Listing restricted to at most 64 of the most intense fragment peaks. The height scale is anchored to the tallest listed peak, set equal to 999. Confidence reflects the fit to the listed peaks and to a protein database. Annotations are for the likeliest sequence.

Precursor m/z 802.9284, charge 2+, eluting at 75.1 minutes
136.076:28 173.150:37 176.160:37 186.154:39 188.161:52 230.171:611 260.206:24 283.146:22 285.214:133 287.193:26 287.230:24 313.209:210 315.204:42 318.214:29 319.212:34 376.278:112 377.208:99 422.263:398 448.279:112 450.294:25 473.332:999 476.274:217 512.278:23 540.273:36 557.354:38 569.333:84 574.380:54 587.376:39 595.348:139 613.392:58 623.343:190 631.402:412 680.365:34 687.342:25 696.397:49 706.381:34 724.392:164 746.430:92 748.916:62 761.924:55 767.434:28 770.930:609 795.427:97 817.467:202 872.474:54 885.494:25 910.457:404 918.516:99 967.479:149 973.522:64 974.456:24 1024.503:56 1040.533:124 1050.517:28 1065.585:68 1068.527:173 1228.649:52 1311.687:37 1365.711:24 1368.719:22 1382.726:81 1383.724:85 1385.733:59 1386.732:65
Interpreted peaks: 376.278: y1; 473.332: y2; 574.380: y3; 631.402: y4; 746.430: y5; 817.467: y6; 918.516: y7; 1065.585: y8; 1228.649: y9; 377.208: b1; 540.273: b2; 687.342: b3; 974.456: b6; 557.354: y3-NH3; 613.392: y4-H2O; 476.274: b2-CH4SO; 623.343: b3-CH4SO; 724.392: b4-CH4SO; 795.427: b5-CH4SO; 910.457: b6-CH4SO; 967.479: b7-CH4SO; 1068.527: b8-CH4SO; 512.278: a2; 770.930: precursor-CH4SO(2+); 136.076: immonium Y; 230.171: intact tag
Best candidate: [TMT6plex]-M[Oxidation]YFTADGTPK[TMT6plex] (99%)
Monoisotopic mass: 1603.8322 Da | Share of listed intensity explained: 67% | Bonds covered: 9 of 9 | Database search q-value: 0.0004 | Taxon: Desulfitobacterium hafniense | Neutral mass: 1603.842 Da | Stretches of unproven order: none

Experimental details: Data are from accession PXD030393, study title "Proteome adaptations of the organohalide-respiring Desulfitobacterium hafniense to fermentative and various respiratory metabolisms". Material from Desulfitobacterium hafniense DCB-2 was analysed. Conditions of this sample: strain: DCB-2; material: cells; extract: OFF-Gel peptide fraction; fraction: 06. The peptides result from digestion with trypsin. The mass spectrometer used was Orbitrap Fusion Lumos, with HCD as the fragmentation method.